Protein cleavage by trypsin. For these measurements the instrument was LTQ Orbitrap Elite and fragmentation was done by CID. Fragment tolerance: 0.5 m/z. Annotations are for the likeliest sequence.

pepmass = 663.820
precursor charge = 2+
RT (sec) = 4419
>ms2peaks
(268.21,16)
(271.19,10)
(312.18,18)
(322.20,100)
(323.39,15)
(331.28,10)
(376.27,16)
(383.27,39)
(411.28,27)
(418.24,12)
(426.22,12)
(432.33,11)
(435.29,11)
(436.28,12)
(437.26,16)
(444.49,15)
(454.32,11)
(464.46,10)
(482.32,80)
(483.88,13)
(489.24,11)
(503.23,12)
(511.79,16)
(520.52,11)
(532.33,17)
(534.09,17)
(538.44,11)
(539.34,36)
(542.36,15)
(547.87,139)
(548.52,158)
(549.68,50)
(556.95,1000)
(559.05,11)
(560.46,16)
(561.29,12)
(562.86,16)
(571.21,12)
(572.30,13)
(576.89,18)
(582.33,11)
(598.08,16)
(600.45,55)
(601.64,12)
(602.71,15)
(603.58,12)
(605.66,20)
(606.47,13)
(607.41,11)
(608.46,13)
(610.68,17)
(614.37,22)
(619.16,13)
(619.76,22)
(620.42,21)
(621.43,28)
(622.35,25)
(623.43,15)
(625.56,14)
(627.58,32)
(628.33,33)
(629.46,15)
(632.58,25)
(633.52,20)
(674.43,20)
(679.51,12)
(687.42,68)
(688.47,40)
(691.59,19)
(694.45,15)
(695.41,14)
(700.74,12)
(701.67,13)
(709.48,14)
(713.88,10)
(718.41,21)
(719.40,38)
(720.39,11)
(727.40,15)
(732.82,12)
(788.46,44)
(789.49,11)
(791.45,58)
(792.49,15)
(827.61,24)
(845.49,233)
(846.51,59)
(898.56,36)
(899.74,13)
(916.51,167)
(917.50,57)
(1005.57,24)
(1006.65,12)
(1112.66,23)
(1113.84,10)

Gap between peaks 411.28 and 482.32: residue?
The residue mass of alanine (A) is 71.04, which matches the gap of 71.04.

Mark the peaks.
{"y10 2+": 556.95, "y7": 845.49, "y8": 916.51, "y10-H2O 2+": 547.87, "y2": 322.20, "b5": 482.32, "y5": 687.42, "y7 isotope": 846.51, "y8 isotope": 917.50, "y4": 600.45, "y6": 788.46, "y5 isotope": 688.47, "a4": 383.27, "y8-H2O": 898.56, "b6": 539.34, "b4": 411.28, "b10": 1005.57, "y10": 1112.66, "y11 2+": 614.37, "y8-H2O isotope": 899.74, "b10 isotope": 1006.65, "y4 isotope": 601.64, "y6 isotope": 789.49, "y10 isotope": 1113.84}

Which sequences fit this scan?
VDPVAGTSYDFR - firm